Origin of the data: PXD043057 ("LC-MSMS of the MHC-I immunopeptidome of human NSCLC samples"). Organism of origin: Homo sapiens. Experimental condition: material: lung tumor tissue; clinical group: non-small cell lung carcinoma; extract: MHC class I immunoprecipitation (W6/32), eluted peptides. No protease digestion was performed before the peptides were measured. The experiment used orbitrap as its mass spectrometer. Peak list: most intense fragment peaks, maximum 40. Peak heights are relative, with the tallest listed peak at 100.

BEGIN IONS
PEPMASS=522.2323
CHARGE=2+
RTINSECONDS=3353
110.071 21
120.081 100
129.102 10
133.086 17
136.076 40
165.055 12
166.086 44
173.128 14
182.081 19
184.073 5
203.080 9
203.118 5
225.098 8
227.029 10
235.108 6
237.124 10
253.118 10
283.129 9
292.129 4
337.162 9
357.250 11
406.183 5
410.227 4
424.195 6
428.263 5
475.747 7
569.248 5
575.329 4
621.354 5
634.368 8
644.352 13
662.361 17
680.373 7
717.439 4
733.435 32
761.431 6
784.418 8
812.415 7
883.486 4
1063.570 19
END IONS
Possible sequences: {"AQHSYFGSF": "99%"}
Monoisotopic mass: 1042.4508 Da; Precursor error: -0.8 ppm; Bond coverage: 4 of 8; Protein match: Run domain Beclin-1-interacting and cysteine-rich domain-containing protein (RUBCN, Q92622); Residues: 222-230; Residues the ladder does not order: A1-H3, Y5-G7
Ion assignments: 110.071 imm(H) | 120.081 imm(F) | 136.076 imm(Y) | 166.086 y(1) | 225.098 internal-HS | 235.108 y(2)-H2O | 253.118 y(2) | 292.129 y(3)-H2O | 337.162 b(3) | 406.183 b(4)-H2O | 424.195 b(4) | 569.248 b(5)-H2O
Apparently also in the isolation window: RSAIFSVTY, 2+, precursor 522.28. Ions: 182.081 y(1) | 283.129 y(2) | 428.263 b(4) | 575.329 b(5) | 662.361 b(6) | 761.431 b(7)